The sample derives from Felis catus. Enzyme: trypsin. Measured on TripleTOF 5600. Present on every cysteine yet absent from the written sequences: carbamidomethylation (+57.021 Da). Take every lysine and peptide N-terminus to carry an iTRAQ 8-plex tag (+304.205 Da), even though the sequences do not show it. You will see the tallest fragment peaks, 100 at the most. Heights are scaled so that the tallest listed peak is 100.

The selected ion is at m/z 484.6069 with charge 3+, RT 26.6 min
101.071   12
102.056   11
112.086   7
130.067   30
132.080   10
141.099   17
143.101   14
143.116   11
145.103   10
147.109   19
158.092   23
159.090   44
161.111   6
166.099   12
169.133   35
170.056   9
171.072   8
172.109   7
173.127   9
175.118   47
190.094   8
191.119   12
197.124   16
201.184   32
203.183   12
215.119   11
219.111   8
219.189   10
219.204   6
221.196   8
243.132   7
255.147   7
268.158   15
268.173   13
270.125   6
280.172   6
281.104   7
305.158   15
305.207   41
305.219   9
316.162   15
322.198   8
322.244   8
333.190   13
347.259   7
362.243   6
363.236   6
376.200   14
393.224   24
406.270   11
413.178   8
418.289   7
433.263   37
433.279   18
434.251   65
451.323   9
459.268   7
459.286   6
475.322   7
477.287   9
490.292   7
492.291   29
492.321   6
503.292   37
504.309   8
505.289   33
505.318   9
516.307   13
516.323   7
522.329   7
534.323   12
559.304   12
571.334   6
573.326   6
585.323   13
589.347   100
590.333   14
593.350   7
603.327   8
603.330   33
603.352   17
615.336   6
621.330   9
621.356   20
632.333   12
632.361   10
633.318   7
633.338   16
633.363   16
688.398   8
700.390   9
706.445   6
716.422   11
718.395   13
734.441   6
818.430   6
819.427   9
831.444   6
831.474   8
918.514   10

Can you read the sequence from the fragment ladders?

Neutral mass 1450.799 Da (precursor m/z 484.6069, 3+).

With water plus a proton (19.018) as the starting point, the y ladder from the C-terminus reads:
y1 175.118: +156.100 = R
y3 393.224: +218.106 = a mass that would fit A + F
y4 492.291: +99.067 = V
y5 589.347: +97.056 = P
y6 718.395: +129.048 = E
y7 831.474: +113.079 = L/I
y8 918.514: +87.040 = S
End of the y ladder to MH+: 533.29 = a mass that would fit D + N, or Q + T, after taking off the terminal +304.21

Beginning at a proton (1.007), read the b ions from the N-terminus:
b1 433.279: +432.272 = Q with the terminal +304.21
b2 534.323: +101.044 = T
b3 621.356: +87.033 = S
b4 734.441: +113.085 = L/I

The steps fix QTSLEPV<218.106>R, where a mass stands for residues that they leave open. L stands for leucine or isoleucine, which have the same mass.

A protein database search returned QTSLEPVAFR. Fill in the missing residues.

AF accounts for the 218.106 gap (calc. 218.106).
Total: 1450.809 Da calculated, 1450.799 Da from the precursor.

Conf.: almost certain
Assignments:
* 175.118 = y_1
* 393.224 = y_3
* 492.291 = y_4
* 589.347 = y_5
* 718.395 = y_6
* 831.474 = y_7
* 918.514 = y_8
* 433.279 = b_1
* 534.323 = b_2
* 621.356 = b_3
* 734.441 = b_4
* 158.092 = y_1-NH3
* 305.158 = y_2-NH3
* 376.200 = y_3-NH3
* 700.390 = y_6-H2O
* 516.307 = b_2-H2O
* 603.330 = b_3-H2O
* 716.422 = b_4-H2O
* 593.350 = a_3
* 706.445 = a_4
* 101.071 = immonium Q
* 102.056 = immonium E